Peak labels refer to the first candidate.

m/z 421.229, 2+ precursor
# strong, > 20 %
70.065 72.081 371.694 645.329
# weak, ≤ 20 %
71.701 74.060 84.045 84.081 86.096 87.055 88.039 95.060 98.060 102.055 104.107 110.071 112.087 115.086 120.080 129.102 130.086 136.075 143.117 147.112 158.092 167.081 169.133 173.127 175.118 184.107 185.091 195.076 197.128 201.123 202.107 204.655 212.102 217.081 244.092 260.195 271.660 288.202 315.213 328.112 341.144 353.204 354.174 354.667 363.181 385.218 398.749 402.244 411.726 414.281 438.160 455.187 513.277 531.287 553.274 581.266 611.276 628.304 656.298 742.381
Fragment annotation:
70.065 → imm P
72.081 → imm V
84.045 → imm E-H2O
86.096 → imm L/I
87.055 → imm N
102.055 → imm E
112.087 → imm R-NH3
158.092 → y1-NH3
169.133 → a2
175.118 → y1
184.107 → internal-PN-CO
197.128 → b2
212.102 → internal-PN
244.092 → internal-NE
288.202 → y2
341.144 → internal-PNE
363.181 → y6-NH3 2+
371.694 → y6 2+
385.218 → y3-NH3
402.244 → y3
455.187 → internal-PNEN
513.277 → y4-H2O
531.287 → y4
628.304 → y5-NH3
645.329 → y5
742.381 → y6
Sequences that fit:
1. VPNENIR: 0.99
Modifications: none; Calculated monoisotopic mass: 840.4454 Da; Bonds covered: 6 of 6; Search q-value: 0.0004; Organism: Mus musculus; Neutral mass: 840.443 Da; Order not fixed by the main ion series: none

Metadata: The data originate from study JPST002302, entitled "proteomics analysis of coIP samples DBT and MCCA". organism=Mus musculus. Peptides were produced with trypsin as the protease. Spectra from Q Exactive, fragmentation method HCD.